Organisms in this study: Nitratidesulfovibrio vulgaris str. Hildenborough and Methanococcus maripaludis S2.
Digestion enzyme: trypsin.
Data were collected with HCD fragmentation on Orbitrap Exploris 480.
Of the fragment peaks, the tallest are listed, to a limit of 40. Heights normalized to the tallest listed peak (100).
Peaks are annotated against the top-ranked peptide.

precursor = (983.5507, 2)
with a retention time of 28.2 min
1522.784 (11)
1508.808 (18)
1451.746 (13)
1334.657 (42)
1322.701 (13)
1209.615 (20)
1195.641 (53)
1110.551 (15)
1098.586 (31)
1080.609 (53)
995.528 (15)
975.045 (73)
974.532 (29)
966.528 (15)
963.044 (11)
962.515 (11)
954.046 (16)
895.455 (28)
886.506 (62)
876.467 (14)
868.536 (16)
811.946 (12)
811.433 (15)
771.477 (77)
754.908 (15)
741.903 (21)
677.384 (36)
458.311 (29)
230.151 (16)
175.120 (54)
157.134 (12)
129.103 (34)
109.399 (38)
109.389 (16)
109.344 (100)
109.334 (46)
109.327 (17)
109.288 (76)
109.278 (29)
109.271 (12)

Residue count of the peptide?
Its length is 17 residues.

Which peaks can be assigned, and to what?
175.120 -> y1, 458.311 -> y4, 771.477 -> y7, 886.506 -> y8, 1098.586 -> y10, 677.384 -> y12++, 741.903 -> y13++, 868.536 -> b7, 1080.609 -> b9, 1195.641 -> b10, 1508.808 -> b13, 754.908 -> b13++, 975.045 -> prec-NH3++

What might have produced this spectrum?
#1 LLKEEVRPDDIAEIVAR: good

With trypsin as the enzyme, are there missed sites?
Cleavage did not occur after K3; the total is 1.

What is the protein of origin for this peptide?
Chaperone protein ClpB (clpB, Q72AW6, Nitratidesulfovibrio vulgaris), residues 531 to 547.

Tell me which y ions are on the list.
y1, y4, y7, y8, y10, y12 and y13.